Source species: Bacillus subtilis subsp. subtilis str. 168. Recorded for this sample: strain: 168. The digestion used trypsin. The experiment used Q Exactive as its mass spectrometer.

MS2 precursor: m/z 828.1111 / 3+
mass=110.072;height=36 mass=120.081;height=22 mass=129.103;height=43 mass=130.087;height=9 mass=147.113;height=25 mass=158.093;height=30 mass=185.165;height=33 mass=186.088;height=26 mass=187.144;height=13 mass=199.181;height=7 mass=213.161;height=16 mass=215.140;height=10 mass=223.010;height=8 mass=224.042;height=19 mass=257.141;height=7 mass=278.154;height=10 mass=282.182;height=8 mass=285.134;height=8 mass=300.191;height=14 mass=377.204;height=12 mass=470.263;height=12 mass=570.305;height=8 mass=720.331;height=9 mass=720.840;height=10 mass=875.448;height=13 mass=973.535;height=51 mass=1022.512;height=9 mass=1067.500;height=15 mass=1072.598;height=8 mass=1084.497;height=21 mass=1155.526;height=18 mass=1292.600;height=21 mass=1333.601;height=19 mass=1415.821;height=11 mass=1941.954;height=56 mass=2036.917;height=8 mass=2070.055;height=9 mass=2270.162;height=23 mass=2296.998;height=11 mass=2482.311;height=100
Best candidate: VISLKPDLVLAHESSMSASADAIK (probable)
Mods: none
Fragment matches:
H immonium	110.072
y1-H2O	129.103
y1-NH3	130.087
y1	147.113
a2	185.165
b2	213.161
b3-H2O	282.182
b3	300.191
y11	1067.500
y13	1333.601
b13	1415.821
y19	1941.954
y20	2070.055
y22	2270.162
p	2482.311